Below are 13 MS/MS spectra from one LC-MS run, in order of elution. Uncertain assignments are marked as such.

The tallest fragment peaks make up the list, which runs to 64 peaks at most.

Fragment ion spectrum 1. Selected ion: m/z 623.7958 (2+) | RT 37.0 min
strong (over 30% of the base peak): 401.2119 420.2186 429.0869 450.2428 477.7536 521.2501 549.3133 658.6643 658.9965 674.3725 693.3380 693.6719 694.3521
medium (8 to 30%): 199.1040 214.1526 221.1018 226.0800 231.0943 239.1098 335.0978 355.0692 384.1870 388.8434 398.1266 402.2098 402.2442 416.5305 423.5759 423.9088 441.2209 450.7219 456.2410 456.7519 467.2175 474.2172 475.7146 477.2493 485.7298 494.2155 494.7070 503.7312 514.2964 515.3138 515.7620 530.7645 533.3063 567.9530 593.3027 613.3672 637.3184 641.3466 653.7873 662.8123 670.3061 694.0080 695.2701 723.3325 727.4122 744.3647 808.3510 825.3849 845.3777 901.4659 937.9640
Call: TDEGGTHVAGFR
Conf.: 90%
Modifications: none | Theoretical neutral mass: 1245.5738 Da | Cleavages seen: 4 of 11 | Residues the ladder does not order: T1-D2, G4-H7, A9-R12
Matched peaks: 450.2428 y4 | 549.3133 y5 | 901.4659 y9 | 515.7620 y10^2+

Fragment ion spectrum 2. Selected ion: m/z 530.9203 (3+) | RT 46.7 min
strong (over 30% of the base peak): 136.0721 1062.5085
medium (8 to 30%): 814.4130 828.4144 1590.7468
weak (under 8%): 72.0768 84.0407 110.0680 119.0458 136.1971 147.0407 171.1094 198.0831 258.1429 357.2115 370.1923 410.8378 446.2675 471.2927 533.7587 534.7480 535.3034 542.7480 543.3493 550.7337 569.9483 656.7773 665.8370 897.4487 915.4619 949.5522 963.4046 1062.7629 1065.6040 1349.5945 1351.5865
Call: MEDEKDWNPVVTK
Conf.: 60%
Matched peaks: 543.3493 y5 | 665.8370 y11^2+ | 1590.7468 prec

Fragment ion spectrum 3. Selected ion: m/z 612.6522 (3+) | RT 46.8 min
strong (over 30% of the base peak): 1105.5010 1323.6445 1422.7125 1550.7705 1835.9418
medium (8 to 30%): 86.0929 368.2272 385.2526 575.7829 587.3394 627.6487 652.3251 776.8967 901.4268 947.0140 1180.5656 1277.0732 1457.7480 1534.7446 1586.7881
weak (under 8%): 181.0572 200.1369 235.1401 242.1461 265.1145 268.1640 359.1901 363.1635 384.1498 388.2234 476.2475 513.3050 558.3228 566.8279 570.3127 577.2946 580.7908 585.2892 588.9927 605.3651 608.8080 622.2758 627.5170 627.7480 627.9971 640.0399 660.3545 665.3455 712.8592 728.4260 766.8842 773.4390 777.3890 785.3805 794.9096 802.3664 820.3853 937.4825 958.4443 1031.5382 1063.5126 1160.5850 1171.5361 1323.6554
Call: ATIQVYEDTSGIKPGEK
Conf.: 90%
Modifications: none | Theoretical neutral mass: 1834.9313 Da | Cleavages seen: 7 of 16 | Residues the ladder does not order: A1-I3, D8-S10, G11-I12, K13-K17
Matched peaks: 558.3228 y5 | 728.4260 y7 | 1031.5382 y10 | 1160.5850 y11 | 580.7908 y11^2+ | 1323.6445 y12 | 1422.7125 y13 | 1550.7705 y14 | 513.3050 b5 | 766.8842 y14-H2O^2+ | 268.1640 b3-H2O | 1835.9418 prec | 359.1901 internal TSGI

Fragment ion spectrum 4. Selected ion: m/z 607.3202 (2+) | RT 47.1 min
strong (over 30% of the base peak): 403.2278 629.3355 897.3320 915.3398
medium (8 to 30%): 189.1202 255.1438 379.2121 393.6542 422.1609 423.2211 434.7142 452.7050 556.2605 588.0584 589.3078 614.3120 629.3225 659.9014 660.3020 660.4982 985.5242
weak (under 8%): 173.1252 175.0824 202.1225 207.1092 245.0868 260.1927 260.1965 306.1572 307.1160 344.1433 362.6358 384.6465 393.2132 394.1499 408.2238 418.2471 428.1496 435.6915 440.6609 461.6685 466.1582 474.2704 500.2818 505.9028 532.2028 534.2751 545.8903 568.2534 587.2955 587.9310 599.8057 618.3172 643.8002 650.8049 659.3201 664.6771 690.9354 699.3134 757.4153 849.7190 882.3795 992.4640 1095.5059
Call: DIDLKEEVPR
Conf.: 90%
Modifications: none | Theoretical neutral mass: 1212.6350 Da | Cleavages seen: 5 of 9 | Residues the ladder does not order: D1-I2, E7-R10
Matched peaks: 500.2818 y4 | 629.3225 y5 | 757.4153 y6 | 379.2121 y6^2+ | 985.5242 y8 | 344.1433 b3 | 255.1438 y2-NH3 | 306.1572 y5-H2O^2+

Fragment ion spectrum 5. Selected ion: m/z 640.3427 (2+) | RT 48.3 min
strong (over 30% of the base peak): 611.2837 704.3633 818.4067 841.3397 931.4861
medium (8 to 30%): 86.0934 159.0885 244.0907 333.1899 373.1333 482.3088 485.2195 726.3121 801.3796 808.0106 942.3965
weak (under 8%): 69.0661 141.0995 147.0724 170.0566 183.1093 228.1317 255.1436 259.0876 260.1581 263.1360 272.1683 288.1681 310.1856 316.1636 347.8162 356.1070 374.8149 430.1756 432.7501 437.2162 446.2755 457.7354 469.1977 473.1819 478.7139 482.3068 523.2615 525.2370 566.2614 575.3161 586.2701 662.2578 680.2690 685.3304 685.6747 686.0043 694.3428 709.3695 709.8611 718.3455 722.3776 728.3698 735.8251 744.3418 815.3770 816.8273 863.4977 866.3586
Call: ESSIIMHPLPR
Conf.: 90%
Modifications: none | Theoretical neutral mass: 1278.6754 Da | Cleavages seen: 4 of 10 | Residues the ladder does not order: E1-I4, I5-M6, P8-L9, P10-R11
Matched peaks: 272.1683 y2 | 482.3088 y4 | 310.1856 y5^2+ | 863.4977 y7 | 255.1436 y2-NH3 | 86.0934 L/I immonium

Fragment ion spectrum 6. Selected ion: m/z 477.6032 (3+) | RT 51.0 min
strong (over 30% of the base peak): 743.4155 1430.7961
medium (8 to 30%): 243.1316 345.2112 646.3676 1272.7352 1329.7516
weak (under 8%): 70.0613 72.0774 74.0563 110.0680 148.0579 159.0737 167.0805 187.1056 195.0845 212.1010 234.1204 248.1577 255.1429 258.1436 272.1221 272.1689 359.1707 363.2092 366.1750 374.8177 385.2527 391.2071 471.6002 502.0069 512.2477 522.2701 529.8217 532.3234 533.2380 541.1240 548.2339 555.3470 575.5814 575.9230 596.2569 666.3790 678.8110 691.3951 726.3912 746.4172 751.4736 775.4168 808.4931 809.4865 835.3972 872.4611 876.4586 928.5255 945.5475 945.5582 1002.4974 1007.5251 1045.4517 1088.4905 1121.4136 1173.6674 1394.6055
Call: TGVDIHGPVPLPTK
Conf.: 99%
Modifications: none | Theoretical neutral mass: 1429.7929 Da | Cleavages seen: 10 of 13 | Residues the ladder does not order: P8-V9, P10-L11, T13-K14
Matched peaks: 248.1577 y2 | 345.2112 y3 | 555.3470 y5 | 751.4736 y7 | 808.4931 y8 | 945.5475 y9 | 529.8217 y10^2+ | 1173.6674 y11 | 1272.7352 y12 | 1329.7516 y13 | 159.0737 b2 | 258.1436 b3 | 876.4586 b9 | 928.5255 y9-NH3 | 471.6002 prec-H2O^3+ | 1430.7961 prec

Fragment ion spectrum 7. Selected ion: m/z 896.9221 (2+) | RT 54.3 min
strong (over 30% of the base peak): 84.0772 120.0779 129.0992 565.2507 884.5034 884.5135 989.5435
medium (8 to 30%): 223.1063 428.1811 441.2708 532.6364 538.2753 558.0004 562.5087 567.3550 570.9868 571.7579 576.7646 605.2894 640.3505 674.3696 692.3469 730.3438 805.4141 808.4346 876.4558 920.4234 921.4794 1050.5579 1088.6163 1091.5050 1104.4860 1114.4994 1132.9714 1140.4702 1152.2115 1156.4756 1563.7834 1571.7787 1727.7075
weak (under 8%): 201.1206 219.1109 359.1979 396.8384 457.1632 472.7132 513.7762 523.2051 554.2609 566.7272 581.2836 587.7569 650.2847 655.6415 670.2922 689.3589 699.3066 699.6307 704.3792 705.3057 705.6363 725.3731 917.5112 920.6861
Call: DNDAEKIDSLSEELSK
Conf.: 90%
Modifications: none | Theoretical neutral mass: 1791.8374 Da | Cleavages seen: 4 of 15 | Residues the ladder does not order: D1-N2, D3-A4, E5-S9, S11-K16
Matched peaks: 692.3469 y6 | 805.4141 y7 | 689.3589 y12^2+ | 1563.7834 y14 | 650.2847 b12-H2O^2+

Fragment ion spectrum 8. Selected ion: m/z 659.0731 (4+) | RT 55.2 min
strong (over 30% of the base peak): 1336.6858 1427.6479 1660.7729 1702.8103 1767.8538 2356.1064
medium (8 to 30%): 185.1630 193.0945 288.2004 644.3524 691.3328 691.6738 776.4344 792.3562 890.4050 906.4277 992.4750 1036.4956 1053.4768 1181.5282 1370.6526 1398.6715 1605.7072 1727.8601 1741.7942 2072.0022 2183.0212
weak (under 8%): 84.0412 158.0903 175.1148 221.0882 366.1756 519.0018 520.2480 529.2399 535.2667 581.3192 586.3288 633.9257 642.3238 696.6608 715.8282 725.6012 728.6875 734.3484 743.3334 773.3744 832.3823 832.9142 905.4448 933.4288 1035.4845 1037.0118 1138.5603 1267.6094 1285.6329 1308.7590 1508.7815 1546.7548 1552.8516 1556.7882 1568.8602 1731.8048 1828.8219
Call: VLGYEPEAAHHEVSFGQHEIDLR
Conf.: 60%
Matched peaks: 288.2004 y2 | 2072.0022 y18 | 1036.4956 y18^2+ | 691.3328 y18^3+ | 734.3484 y19^3+ | 1267.6094 y22^2+ | 158.0903 y1-NH3 | 642.3238 y11-NH3^2+ | 2183.0212 y19-H2O | 185.1630 a2 | 691.6738 y18^3+ isotope

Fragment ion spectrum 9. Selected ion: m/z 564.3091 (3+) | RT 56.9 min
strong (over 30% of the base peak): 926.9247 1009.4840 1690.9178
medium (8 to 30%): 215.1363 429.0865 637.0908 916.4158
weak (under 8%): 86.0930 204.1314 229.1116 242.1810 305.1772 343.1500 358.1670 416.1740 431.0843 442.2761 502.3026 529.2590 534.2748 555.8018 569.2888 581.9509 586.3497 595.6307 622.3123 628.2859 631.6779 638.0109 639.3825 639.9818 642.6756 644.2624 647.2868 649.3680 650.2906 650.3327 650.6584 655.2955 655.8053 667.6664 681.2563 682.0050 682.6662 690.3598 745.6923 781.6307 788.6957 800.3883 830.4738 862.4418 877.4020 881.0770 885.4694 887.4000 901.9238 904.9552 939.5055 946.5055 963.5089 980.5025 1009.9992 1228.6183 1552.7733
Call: VLVEIKPNYTIMDR
Conf.: 90%
Modifications: none | Theoretical neutral mass: 1689.9124 Da | Cleavages seen: 4 of 13 | Residues the ladder does not order: V1-V3, E4-I5, P7-T10, I11-R14
Matched peaks: 534.2748 y4 | 1009.4840 y8 | 569.2888 y9^2+ | 690.3598 y11^2+ | 1690.9178 prec

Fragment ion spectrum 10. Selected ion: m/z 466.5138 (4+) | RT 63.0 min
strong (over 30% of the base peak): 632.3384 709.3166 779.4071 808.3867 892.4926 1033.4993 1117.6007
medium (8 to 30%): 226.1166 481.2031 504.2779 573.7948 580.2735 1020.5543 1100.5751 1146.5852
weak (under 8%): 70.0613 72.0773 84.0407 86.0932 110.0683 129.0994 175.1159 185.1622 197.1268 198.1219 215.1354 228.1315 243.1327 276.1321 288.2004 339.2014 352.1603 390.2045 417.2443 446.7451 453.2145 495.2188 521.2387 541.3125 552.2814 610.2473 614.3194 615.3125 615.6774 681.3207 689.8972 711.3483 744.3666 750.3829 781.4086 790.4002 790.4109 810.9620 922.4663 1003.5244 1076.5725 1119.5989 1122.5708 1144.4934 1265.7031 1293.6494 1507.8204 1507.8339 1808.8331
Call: EIIELPLKHPELFER
Conf.: 85%
Modifications: none | Theoretical neutral mass: 1862.0302 Da | Cleavages seen: 7 of 14 | Residues the ladder does not order: E1-I2, P6-H9, P10-L12, F13-E14
Matched peaks: 175.1159 y1 | 226.1166 y3^2+ | 790.4109 y6 | 1265.7031 y10 | 689.8972 y11^2+ | 1507.8204 y12 | 810.9620 y13^2+ | 243.1327 b2 | 215.1354 a2

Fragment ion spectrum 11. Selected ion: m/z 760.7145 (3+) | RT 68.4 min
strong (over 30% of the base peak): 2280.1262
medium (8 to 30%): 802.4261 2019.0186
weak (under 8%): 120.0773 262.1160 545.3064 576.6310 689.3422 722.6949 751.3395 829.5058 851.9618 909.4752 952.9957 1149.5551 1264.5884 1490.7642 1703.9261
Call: GGFNSDVLIIDTENTFRPER
Conf.: 90%
Modifications: none | Theoretical neutral mass: 2279.1182 Da | Cleavages seen: 9 of 19 | Residues the ladder does not order: D11-R20
Matched peaks: 1264.5884 y10 | 689.3422 y11^2+ | 1490.7642 y12 | 802.4261 y13^2+ | 851.9618 y14^2+ | 909.4752 y15^2+ | 952.9957 y16^2+ | 2019.0186 y17 | 722.6949 y18^3+ | 262.1160 b3 | 2280.1262 prec

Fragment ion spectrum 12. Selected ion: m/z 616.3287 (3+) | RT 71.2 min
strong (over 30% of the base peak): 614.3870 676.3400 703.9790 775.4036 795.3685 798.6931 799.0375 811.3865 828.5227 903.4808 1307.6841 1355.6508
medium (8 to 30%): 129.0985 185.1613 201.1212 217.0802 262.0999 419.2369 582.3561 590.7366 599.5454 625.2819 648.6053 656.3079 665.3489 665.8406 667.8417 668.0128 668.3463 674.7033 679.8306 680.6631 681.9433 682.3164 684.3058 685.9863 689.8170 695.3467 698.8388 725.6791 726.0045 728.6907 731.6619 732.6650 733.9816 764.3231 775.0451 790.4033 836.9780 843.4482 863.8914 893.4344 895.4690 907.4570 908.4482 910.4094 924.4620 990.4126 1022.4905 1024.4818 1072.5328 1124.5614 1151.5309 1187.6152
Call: VISEALSAAVMVEQFPR
Conf.: 60%
Matched peaks: 419.2369 y3 | 676.3400 y5 | 775.4036 y6 | 665.3489 y12-H2O^2+ | 665.8406 y12-NH3^2+ | 185.1613 a2

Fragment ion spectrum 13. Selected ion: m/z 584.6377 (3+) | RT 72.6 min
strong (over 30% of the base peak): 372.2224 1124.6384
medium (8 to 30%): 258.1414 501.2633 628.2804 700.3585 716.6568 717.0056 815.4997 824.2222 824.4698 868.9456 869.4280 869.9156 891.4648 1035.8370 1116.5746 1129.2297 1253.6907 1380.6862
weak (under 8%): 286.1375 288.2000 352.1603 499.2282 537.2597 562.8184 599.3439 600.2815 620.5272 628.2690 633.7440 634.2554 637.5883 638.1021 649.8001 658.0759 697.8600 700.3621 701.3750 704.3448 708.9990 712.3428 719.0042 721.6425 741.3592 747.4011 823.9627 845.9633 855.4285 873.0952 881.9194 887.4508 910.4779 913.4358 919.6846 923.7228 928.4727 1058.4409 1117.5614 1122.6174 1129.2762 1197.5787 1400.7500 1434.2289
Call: GFFFEPTLIDNVPQK
Conf.: 90%
Modifications: none | Theoretical neutral mass: 1750.8930 Da | Cleavages seen: 5 of 14 | Residues the ladder does not order: G1-F3, P6-I9, D10-V12, P13-K15
Matched peaks: 372.2224 y3 | 700.3621 y6 | 1124.6384 y10 | 562.8184 y10^2+ | 1253.6907 y11 | 1400.7500 y12 | 352.1603 b3 | 499.2282 b4 | 628.2804 b5 | 1380.6862 b12 | 258.1414 y2-NH3 | 600.2815 a5

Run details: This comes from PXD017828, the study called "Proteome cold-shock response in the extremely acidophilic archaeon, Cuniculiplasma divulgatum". Organism(s): Cuniculiplasma divulgatum. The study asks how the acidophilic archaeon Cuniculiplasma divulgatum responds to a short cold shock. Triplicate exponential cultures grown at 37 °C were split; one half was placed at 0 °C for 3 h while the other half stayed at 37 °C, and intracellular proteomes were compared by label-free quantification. Peptides were produced with trypsin as the protease.